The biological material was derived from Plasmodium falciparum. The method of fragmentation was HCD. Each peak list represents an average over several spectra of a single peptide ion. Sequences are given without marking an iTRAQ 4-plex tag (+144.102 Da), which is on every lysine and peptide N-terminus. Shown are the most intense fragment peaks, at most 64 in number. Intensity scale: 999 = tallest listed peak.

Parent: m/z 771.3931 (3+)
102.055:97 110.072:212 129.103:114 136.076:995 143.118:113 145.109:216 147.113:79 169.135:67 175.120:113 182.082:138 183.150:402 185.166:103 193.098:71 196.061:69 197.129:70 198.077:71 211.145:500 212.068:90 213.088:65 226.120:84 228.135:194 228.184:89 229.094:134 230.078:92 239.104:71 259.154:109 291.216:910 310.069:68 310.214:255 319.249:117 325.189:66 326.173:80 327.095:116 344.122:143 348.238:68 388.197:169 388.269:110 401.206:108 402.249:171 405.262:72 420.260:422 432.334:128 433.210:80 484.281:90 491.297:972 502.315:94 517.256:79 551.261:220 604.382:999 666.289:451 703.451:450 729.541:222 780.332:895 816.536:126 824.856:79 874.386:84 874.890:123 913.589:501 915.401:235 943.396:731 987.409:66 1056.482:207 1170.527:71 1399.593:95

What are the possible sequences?
NEYDNYLNNDPLVIAEK (prob. 99%)

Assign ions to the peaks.
  291.216 y1 +K
  420.260 y2 +E
  491.297 y3 +A
  604.382 y4 +I
  703.451 y5 +V
  816.536 y6 +L
  913.589 y7 +P
  259.154 b1 +N
  388.197 b2 +E
  551.261 b3 +Y
  666.289 b4 +D
  780.332 b5 +N
  943.396 b6 +Y
  1056.482 b7 +L
  1170.527 b8 +N
  1399.593 b10 +ND
  402.249 y2-H2O
  915.401 a6
  183.150 int. PL-CO
  211.145 int. PL
  213.088 int. DP
  228.135 int. LN
  229.094 int. NN
  230.078 int. DN
  310.214 int. PLV
  326.173 int. DPL
  344.122 int. NND
  102.055 immonium E
  136.076 immonium Y
  145.109 intact tag

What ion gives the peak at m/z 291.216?
mz=291.216; ion=y1; description=the last residue (K), charge 1+

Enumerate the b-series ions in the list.
b1, b2, b3, b4, b5, b6, b7, b8 and b10.

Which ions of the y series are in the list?
y1, y2, y3, y4, y5, y6 and y7.